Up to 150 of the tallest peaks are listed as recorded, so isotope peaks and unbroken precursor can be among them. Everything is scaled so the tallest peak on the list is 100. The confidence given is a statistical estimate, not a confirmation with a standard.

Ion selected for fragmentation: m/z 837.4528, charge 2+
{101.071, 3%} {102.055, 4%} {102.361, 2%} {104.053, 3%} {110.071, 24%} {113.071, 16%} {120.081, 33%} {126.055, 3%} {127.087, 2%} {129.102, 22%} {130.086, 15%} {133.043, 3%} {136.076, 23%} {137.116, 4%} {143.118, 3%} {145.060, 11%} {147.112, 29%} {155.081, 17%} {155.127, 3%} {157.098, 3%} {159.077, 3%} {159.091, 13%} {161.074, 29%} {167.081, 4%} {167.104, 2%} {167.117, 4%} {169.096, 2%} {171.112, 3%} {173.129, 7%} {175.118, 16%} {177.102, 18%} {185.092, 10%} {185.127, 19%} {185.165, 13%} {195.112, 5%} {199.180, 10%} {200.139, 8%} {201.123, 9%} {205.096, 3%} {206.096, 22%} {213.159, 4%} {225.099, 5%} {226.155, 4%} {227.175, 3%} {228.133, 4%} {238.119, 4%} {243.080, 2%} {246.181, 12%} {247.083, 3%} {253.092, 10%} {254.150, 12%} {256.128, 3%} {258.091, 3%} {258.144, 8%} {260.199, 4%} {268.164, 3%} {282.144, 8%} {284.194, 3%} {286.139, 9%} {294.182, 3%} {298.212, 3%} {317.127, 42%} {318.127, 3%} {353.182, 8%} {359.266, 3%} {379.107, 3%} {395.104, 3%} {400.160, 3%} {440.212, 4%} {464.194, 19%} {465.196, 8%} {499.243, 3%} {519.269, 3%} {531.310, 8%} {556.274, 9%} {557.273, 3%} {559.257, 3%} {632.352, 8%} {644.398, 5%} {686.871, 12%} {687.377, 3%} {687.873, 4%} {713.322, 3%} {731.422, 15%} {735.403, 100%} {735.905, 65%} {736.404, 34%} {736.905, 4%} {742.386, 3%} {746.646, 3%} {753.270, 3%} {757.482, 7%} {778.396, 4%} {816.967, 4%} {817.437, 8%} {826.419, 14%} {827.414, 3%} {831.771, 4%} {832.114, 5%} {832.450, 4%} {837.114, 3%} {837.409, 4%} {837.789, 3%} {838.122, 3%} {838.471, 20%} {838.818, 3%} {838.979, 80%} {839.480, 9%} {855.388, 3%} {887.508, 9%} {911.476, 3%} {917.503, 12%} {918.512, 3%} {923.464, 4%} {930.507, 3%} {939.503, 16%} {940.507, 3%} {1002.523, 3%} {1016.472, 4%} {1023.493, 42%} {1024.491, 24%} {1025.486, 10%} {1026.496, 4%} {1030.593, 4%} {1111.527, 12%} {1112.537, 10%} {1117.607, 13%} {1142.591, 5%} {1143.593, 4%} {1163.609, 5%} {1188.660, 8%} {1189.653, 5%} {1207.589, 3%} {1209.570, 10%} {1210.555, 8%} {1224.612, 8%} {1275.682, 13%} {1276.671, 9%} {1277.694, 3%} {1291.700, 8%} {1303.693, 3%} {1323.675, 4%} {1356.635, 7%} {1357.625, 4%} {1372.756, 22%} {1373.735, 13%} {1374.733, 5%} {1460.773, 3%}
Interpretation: GFPPSASLC(+57.02)LLD(+57.02)LVK
Probability correct: 90%
Modified residues: carbamidomethylation on C9 and carbamidomethylation on D12
Formula: C76H124N18O22S
Calculated monoisotopic mass: 1672.8858 Da
Mass error: +3.1 ppm
Neutral mass: 1672.891 Da
Stretches of unproven order: G1-F2
Ion assignments: {"120.08": "imm. F", "129.10": "y1-H2O", "130.09": "y1-NH3", "133.04": "imm. C(cam)", "147.11": "y1", "177.10": "a2", "205.10": "b2", "238.12": "internal PSA-H2O", "246.18": "y2", "256.13": "internal PSA", "282.14": "internal PPS", "353.18": "internal PPSA", "359.27": "y3", "440.21": "internal PPSAS", "531.31": "y4", "644.40": "y5", "686.87": "y12^2+", "687.38": "y12^2+ iso1", "687.87": "y12^2+ iso2", "735.40": "y13^2+", "735.91": "y13^2+ iso1", "736.40": "y13^2+ iso2", "736.91": "y13^2+ iso3", "757.48": "y6", "917.50": "y7", "918.51": "y7 iso1", "1030.59": "y8", "1117.61": "y9", "1188.66": "y10", "1189.65": "y10 iso1", "1275.68": "y11", "1372.76": "y12"}

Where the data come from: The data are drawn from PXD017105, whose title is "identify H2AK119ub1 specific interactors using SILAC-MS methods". This one is from Homo sapiens. Conditions of this sample: strain: HEK293T; material: nuclear extract pull-down; extract: mononucleosome pull-down, in-gel digest; bait: H2AK119ub1 mononucleosome and unmodified H2A mononucleosome mixed. Proteins were cut into peptides with trypsin. Instrument: Q Exactive; fragmentation: HCD.